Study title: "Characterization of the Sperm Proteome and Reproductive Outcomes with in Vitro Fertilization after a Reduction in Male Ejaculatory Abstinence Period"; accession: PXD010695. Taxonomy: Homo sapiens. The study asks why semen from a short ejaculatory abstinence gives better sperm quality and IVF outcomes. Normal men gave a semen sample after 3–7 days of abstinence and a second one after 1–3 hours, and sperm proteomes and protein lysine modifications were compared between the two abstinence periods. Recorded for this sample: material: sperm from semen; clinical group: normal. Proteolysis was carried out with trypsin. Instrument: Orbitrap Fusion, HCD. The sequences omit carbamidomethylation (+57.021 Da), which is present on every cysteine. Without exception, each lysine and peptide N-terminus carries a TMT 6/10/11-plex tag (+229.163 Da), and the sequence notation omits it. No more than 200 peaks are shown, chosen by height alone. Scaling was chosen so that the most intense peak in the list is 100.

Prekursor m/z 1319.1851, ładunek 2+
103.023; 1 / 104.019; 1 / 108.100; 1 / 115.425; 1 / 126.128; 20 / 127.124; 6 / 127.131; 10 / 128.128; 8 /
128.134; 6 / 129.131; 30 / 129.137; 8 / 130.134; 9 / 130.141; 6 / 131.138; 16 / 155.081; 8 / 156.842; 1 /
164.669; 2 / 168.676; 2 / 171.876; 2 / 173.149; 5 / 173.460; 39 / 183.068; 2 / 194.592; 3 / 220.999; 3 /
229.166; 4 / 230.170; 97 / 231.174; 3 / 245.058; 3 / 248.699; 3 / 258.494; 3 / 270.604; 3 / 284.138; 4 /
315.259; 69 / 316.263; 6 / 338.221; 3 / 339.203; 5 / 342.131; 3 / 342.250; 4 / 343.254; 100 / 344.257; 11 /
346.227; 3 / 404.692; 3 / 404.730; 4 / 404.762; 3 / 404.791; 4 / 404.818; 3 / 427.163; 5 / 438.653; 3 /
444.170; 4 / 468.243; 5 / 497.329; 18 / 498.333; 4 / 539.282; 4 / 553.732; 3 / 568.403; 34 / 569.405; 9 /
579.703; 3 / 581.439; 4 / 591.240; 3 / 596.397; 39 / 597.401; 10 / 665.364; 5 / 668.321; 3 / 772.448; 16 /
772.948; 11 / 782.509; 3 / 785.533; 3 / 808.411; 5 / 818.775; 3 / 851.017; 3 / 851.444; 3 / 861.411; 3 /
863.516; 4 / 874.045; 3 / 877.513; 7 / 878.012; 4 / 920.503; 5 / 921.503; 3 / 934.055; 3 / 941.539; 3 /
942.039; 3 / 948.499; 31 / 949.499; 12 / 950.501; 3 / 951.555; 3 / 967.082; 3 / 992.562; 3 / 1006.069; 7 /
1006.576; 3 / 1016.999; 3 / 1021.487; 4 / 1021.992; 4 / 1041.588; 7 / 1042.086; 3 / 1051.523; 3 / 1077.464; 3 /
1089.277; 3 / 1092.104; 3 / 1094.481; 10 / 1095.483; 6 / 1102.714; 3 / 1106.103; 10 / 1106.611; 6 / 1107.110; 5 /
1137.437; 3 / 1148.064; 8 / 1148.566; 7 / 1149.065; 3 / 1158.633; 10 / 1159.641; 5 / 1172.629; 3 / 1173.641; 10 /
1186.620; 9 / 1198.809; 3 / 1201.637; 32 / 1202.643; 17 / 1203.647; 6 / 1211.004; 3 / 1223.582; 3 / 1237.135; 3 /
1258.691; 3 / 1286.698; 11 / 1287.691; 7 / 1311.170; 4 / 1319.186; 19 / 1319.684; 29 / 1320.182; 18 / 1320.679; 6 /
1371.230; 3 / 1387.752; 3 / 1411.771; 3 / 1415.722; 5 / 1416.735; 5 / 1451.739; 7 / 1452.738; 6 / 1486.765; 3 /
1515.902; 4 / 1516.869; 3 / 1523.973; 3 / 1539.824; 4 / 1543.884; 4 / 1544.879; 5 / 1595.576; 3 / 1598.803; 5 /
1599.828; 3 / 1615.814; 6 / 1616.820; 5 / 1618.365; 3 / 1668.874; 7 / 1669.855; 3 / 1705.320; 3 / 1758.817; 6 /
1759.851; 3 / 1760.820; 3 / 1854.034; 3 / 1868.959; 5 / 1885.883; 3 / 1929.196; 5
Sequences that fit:
1. IPGVPWCFKPLQEAECTF 0.99
Theoretical neutral mass: 2636.3537 Da
Error: +0.7 ppm
Share of listed intensity explained: 69%
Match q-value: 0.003
Protein match: Trefoil factor 3 (TFF3, Q07654)
Protein positions: 63-80
Interpreted peaks:
* 427.163 = y3
* 1094.481 = y9
* 1451.739 = y10
* 1598.803 = y11
* 1758.817 = y12
* 1021.487 = y14^2+
* 1148.064 = y17^2+
* 343.254 = b1
* 497.329 = b3
* 596.397 = b4
* 1186.620 = b8
* 1543.884 = b9
* 772.448 = b9^2+
* 877.513 = b11^2+
* 941.539 = b12^2+
* 1006.069 = b13^2+
* 1041.588 = b14^2+
* 1106.103 = b15^2+
* 1077.464 = y9-17
* 315.259 = a1
* 568.403 = a4
* 1158.633 = a8
* 1319.186 = precursor^2+
* 339.203 = int(PLQ)
* 444.170 = int(PWC)
* 468.243 = int(PLQE)
* 539.282 = int(PLQEA)
* 591.240 = int(PWCF)
* 665.364 = int(CFK)
* 668.321 = int(PLQEAE)
* 851.444 = int(WCFK)
* 948.499 = int(PWCFK)
* 230.170 = tag ion
* 126.128 = reporter
* 127.124 = reporter
* 127.131 = reporter
* 128.128 = reporter
* 128.134 = reporter
* 129.131 = reporter
* 129.137 = reporter
* 130.134 = reporter
* 130.141 = reporter
* 131.138 = reporter
* 231.174 = tag ion M+1
* 316.263 = a1 M+1
* 344.257 = b1 M+1
* 498.333 = b3 M+1
* 569.405 = a4 M+1
* 597.401 = b4 M+1
* 772.948 = b9^2+ M+1
* 878.012 = b11^2+ M+1
* 942.039 = b12^2+ M+1
* 949.499 = int(PWCFK) M+1
* 950.501 = int(PWCFK) M+2
* 1006.576 = b13^2+ M+1
* 1021.992 = y14^2+ M+1
* 1042.086 = b14^2+ M+1
* 1095.483 = y9 M+1
* 1106.611 = b15^2+ M+1
* 1107.110 = b15^2+ M+2
* 1148.566 = y17^2+ M+1
* 1149.065 = y17^2+ M+2
* 1159.641 = a8 M+1
* 1319.684 = precursor^2+ M+1
* 1320.182 = precursor^2+ M+2
* 1320.679 = precursor^2+ M+3
* 1452.738 = y10 M+1
* 1544.879 = b9 M+1